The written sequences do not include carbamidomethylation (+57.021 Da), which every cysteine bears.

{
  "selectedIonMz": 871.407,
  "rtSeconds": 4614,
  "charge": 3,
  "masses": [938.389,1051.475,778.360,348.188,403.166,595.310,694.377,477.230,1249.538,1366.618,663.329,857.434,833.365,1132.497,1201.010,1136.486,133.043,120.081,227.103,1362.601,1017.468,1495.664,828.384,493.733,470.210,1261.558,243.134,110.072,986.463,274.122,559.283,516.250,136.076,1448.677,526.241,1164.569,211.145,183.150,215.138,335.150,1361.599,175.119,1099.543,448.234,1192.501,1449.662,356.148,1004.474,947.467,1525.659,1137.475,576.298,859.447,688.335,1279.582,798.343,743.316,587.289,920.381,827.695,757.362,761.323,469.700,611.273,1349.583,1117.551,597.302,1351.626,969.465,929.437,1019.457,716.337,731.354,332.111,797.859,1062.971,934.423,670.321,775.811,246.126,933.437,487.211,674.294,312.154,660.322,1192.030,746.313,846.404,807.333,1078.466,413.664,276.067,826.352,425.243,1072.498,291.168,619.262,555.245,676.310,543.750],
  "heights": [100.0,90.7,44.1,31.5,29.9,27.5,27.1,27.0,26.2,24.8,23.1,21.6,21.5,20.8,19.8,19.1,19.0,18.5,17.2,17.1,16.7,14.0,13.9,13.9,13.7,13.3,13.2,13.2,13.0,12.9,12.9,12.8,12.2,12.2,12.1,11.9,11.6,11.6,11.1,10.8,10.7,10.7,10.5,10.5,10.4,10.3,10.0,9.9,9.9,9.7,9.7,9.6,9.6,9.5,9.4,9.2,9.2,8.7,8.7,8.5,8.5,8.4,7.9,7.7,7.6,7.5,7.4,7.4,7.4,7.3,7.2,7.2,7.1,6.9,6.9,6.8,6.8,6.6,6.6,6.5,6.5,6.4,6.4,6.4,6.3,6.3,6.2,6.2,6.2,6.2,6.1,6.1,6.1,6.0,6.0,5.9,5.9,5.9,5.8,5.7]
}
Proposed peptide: LECIATSATGLESDILCDSVEGGSK, probability 0.99
PTMs: only the fixed ones; Formula: C106H178N28O44S2; Intensity explained: 50%; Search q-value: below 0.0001; Protein: Microtubule-associated protein (Map4, A0A0G2JFH2); Stretches of unproven order: L1-E2, S7-A8, T9-G10, G23-K25
What each peak is: 133.043 = C(cam) immonium, 215.138 = a2, 243.134 = b2, 246.126 = internal CI-CO, 274.122 = internal CI, 276.067 = internal CD, 291.168 = y3, 332.111 = internal ESD, 348.188 = y4, 403.166 = b3, 469.700 = y9^2, 477.230 = y5, 516.250 = b4, 526.241 = y10^2, 576.298 = y6, 587.289 = b5, 663.329 = y7, 670.321 = b6-H2O, 688.335 = b6, 757.362 = b7-H2O, 761.323 = y8-NH3, 778.360 = y8, 828.384 = b8-H2O, 846.404 = b8, 920.381 = y9-H2O, 929.437 = b9-H2O, 938.389 = y9, 986.463 = b10-H2O, 1004.474 = b10, 1051.475 = y10, 1099.543 = b11-H2O, 1117.551 = b11, 1164.569 = y11, 1279.582 = y12, 1349.583 = y13-NH3, 1366.618 = y13, 1448.677 = b14, 1495.664 = y14
Looks chimeric with: LPEEEFGHFYTQDCYVFLCR, charge 3, m/z 870.72; its peaks: 175.119 = y1, 211.145 = b2, 335.150 = y2, 448.234 = y3, 694.377 = y5, 857.434 = y6, 1017.468 = y7, 1132.497 = y8, 1361.599 = y10

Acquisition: Species sampled: Mus musculus. Nuclear/cytoplasmic protein kit extraction, sonication, acetone precipitation, trypsin digestion, DTT/IAA; nanoLC (EASY-nLC 1200, 25 cm C18, 90 min gradient) on Orbitrap Exploris 480 with FAIMS (-45/-65 V), DDA top-25 HCD. Conditions of this sample: material: primary myoblasts; genotype: floxed control (Tnf flox); time: 2 days differentiation; extract: nuclear protein fraction. Digestion protease: trypsin. Mass spectrometer Orbitrap Exploris 480, fragmentation HCD.